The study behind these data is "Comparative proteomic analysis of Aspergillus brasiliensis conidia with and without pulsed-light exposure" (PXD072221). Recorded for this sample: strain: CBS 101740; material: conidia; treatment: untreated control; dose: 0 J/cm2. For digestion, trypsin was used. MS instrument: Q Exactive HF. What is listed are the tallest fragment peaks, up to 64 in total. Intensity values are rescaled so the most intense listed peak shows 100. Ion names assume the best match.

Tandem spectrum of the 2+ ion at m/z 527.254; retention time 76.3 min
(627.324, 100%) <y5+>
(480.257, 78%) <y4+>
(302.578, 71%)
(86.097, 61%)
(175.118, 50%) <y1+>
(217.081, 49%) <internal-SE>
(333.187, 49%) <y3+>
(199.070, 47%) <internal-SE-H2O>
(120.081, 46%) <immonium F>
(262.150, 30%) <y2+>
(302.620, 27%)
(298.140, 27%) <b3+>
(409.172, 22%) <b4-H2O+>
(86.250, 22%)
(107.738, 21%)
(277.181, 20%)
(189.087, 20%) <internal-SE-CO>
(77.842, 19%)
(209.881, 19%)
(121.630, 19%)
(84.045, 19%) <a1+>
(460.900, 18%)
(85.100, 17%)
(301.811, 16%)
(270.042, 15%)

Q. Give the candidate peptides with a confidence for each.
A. (-17.03)-QVSEFFASR [confident, 99%]

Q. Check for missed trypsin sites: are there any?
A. It has none.

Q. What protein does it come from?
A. Nephrocystin 3-like N-terminal domain-containing protein (ASPBRDRAFT_162737, A0A1L9U5M6), residues 1222 to 1230.

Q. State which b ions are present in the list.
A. b3.

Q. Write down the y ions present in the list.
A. y1, y2, y3, y4 and y5.